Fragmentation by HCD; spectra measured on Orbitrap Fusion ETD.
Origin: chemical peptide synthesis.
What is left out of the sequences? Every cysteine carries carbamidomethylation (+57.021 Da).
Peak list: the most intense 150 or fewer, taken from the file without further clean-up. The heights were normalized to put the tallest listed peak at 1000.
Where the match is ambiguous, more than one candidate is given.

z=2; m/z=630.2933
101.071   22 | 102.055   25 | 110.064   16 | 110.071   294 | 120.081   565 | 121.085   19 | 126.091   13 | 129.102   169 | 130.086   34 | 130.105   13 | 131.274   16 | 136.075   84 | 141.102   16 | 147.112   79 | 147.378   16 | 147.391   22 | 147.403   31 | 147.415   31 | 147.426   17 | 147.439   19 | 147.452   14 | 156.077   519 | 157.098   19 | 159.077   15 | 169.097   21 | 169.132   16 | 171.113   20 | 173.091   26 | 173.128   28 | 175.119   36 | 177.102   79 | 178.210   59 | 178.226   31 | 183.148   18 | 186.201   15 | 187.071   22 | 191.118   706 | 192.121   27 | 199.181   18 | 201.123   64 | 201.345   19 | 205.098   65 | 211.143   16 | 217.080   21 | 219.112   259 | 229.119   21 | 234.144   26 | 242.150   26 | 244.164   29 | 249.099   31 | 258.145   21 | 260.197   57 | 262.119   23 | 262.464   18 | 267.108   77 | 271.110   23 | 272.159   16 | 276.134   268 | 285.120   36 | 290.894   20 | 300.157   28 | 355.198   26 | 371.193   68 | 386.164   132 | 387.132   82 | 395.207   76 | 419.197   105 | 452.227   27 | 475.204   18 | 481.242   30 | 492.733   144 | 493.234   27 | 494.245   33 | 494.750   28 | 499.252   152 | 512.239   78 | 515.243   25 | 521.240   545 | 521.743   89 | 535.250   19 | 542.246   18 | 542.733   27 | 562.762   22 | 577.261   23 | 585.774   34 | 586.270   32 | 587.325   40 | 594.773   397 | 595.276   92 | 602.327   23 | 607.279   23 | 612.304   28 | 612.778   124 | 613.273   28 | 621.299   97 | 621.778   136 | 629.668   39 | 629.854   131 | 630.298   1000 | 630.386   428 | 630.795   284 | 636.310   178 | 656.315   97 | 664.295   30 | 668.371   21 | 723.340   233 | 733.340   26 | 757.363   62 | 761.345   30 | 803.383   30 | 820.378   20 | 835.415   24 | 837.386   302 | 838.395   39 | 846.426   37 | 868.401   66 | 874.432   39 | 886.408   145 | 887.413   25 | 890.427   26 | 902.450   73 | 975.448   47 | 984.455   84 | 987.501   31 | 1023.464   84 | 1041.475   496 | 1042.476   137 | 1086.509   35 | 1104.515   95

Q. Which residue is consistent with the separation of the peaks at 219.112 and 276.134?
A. Delta = 57.022; match: glycine (G) (residue mass 57.021).

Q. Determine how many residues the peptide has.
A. 11 amino acid residues.

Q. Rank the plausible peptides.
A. AFGFNSHLTEH, 99%

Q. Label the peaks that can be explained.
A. y(1) = 156.077; y(2) = 285.120; y(3) = 386.164; y(4) = 499.252; y(5) = 636.310; y(6) = 723.340; y(7) = 837.386; y(7)^2+ = 419.197; y(8) = 984.455; y(8)^2+ = 492.733; y(9) = 1041.475; y(9)^2+ = 521.240; y(10)^2+ = 594.773; b(2) = 219.112; b(3) = 276.134; b(7) = 761.345; b(8) = 874.432; b(10) = 1104.515; y(2)-H2O = 267.108; y(4)-H2O = 481.242; y(9)-H2O = 1023.464; y(9)-H2O^2+ = 512.239; y(10)-H2O^2+ = 585.774; b(10)-H2O = 1086.509; a(2) = 191.118; a(7) = 733.340; a(8) = 846.426; p-H2O^2+ = 621.299; p-NH3^2+ = 621.778; p^2+ = 630.298; internal-FG-CO = 177.102; internal-FG = 205.098; internal-FN = 262.119; internal-NSHL = 452.227; immonium E = 102.055; immonium H = 110.071; immonium F = 120.081; immonium F 13C = 121.085; a(2) 13C = 192.121; y(8)^2+ 13C = 493.234; y(9)^2+ 13C = 521.743; y(10)-H2O^2+ 13C = 586.270; y(10)^2+ 13C = 595.276; p^2+ 13C = 630.795; y(7) 13C = 838.395; y(9) 13C = 1042.476

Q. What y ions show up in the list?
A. y1, y2, y3, y4, y5, y6, y7, y8, y9 and y10.

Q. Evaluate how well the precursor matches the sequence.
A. theoretical_mz=630.2938; error=-0.8 ppm.

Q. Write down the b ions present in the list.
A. b2, b3, b7, b8 and b10.

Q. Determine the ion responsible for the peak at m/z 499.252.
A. The peak at m/z 499.252 belongs to y(4), i.e. the last 4 residues (LTEH), charge 1+.